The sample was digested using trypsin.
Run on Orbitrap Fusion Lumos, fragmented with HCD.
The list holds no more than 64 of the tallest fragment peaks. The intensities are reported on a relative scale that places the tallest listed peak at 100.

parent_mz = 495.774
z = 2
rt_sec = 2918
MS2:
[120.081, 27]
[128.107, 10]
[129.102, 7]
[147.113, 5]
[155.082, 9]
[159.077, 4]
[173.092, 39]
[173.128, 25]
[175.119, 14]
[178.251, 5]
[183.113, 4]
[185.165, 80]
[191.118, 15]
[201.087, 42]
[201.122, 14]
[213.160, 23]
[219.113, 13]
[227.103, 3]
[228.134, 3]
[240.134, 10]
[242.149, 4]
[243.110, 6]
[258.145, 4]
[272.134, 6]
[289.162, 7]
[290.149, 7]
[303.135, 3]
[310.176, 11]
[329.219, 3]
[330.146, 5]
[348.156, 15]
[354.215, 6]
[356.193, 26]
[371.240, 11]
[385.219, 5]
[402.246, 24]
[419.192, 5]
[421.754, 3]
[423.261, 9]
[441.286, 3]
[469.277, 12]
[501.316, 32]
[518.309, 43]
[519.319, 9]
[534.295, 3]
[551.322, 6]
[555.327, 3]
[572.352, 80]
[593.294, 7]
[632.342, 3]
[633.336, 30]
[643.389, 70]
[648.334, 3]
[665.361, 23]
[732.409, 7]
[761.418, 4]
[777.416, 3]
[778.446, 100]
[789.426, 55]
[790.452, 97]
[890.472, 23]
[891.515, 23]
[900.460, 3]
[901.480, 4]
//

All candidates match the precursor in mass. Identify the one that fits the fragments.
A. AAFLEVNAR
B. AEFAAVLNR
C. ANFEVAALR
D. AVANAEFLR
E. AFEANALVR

(B)

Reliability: 99%
Annotation:
120.08,imm F
173.09,a2
175.12,y1
185.17,int VL-CO
191.12,int FA-CO
201.09,b2
213.16,int VL
219.11,int FA
228.13,int LN
242.15,int AAV
272.13,y2-NH3
289.16,y2
290.15,int FAA
330.15,b3-H2O
348.16,b3
385.22,y3-NH3
402.25,y3
419.19,b4
501.32,y4
555.33,y5-NH3
572.35,y5
643.39,y6
790.45,y7
Likely also present: VTGVDFPVR (2+), giving b2 201.12, b3 258.15, y3 371.24, y4 518.31, y5 633.34, y6 732.41, y7 789.43, y8 890.47